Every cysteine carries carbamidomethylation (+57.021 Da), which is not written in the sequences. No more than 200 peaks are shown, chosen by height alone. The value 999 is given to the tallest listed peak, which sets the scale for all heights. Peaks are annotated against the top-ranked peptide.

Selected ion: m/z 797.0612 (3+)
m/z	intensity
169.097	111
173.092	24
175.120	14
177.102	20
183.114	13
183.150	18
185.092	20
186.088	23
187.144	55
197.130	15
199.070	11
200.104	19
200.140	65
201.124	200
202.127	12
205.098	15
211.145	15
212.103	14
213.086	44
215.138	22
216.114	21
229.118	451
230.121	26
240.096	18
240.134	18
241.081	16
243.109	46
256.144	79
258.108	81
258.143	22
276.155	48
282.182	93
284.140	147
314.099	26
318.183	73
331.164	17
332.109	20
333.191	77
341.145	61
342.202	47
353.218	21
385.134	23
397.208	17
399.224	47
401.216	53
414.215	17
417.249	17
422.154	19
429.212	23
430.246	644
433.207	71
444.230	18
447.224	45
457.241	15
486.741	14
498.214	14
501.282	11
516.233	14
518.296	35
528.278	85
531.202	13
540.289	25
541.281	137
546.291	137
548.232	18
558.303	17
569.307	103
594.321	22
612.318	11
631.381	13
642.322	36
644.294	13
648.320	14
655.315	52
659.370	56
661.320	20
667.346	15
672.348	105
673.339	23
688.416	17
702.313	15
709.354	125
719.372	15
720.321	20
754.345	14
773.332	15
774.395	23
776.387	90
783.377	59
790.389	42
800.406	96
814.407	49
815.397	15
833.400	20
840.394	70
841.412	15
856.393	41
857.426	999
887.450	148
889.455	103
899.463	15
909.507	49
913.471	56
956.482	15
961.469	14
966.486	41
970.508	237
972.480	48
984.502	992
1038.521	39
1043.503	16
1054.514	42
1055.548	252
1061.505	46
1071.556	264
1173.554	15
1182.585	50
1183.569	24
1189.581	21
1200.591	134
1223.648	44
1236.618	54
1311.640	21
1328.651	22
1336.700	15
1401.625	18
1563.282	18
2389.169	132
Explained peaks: 333.19 y2, 430.25 y3, 558.30 y4, 672.35 y5, 800.41 y6, 857.43 y7, 429.21 y7++, 970.51 y8, 1071.56 y9, 1200.59 y10, 1328.65 y11, 229.12 b2, 342.20 b3, 399.22 b4, 546.29 b5, 659.37 b6, 774.40 b7, 1061.51 b10, 1189.58 b11, 540.29 y4-H2O, 541.28 y4-NH3, 655.32 y5-NH3, 783.38 y6-NH3, 840.39 y7-NH3, 1054.51 y9-NH3, 1182.59 y10-H2O, 1183.57 y10-NH3, 1311.64 y11-NH3, 528.28 b5-H2O, 972.48 b9-H2O, 1043.50 b10-H2O, 201.12 a2, 518.30 a5, 631.38 a6, 2389.17 precursor, 173.09 int. TA, 177.10 int. GF-CO, 186.09 int. GQ, 187.14 int. TL-CO, 197.13 int. TL-H2O, 200.10 int. AQ, 205.10 int. GF, 215.14 int. TL, 240.10 int. QE-H2O, 243.11 int. QN, 256.14 int. PW-CO, 258.11 int. QE, 284.14 int. PW, 314.10 int. DDT-H2O, 318.18 int. IGF, 332.11 int. DDT, 433.21 int. GFLD, 447.22 int. EIGF, 202.13 a2 isotope, 230.12 b2 isotope
Sequence: VEIGFLDDTAQETLGQNQPWK, confident, 99%
Elemental formula: C106H161N27O36
Theoretical neutral mass: 2388.1598 Da
Precursor error: +0.8 ppm
Explained intensity: 60%
Bonds covered: 16 of 20
Taxon: Verticillium dahliae
Specificity: one end was not made by the enzyme
Stretches of unproven order: V1-E2, D8-A10, W20-K21

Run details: Sample from Verticillium dahliae JR2. Sample details: strain: JR2; material: mycelium; medium: simulated xylem medium; time: 2 days; extract: GFP pull-down eluate. Digest: trypsin. What were the spectra measured on? Q Exactive HF. Fragments with a clear isotope pattern were recalculated as singly charged ions.